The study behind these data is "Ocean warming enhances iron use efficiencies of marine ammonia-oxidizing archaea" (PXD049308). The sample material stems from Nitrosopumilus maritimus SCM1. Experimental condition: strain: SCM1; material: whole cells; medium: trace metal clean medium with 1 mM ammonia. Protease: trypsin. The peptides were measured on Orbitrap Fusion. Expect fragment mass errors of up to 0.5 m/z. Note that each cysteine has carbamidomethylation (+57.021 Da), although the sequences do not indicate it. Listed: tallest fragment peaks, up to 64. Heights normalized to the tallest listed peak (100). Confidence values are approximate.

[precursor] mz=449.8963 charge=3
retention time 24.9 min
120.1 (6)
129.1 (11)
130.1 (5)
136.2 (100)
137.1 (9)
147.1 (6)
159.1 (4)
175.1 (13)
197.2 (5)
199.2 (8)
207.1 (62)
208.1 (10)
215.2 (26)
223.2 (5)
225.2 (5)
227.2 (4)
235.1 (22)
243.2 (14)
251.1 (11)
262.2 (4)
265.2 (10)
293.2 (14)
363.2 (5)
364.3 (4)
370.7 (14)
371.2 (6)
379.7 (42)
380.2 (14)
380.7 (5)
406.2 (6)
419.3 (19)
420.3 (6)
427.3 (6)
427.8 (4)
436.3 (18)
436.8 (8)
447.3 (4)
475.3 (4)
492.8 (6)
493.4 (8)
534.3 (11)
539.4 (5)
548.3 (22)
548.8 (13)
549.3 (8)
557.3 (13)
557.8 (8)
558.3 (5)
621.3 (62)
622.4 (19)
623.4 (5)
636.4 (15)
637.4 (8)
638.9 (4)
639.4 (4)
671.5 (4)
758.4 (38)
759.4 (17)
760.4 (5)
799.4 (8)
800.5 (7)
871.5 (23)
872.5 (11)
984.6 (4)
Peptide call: AYEILHSDIMR
Reliability: confident, 99%
Modified residues: none
Elemental formula: C59H94N16O18S
Error: +1.3 ppm
Cleavages seen: 9 of 10
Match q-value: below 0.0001
Order taken from the database: I9-M10
Assignments:
175.1,y1
419.3,y3
534.3,y4
621.3,y5
758.4,y6
379.7,y6^2+
871.5,y7
436.3,y7^2+
984.6,y8
492.8,y8^2+
557.3,y9^2+
638.9,y10^2+
235.1,b2
370.7,y6-H2O^2+
427.3,y7-H2O^2+
548.3,y9-H2O^2+
207.1,a2
136.2,immonium Y
420.3,y3 iso1
622.4,y5 iso1
759.4,y6 iso1
872.5,y7 iso1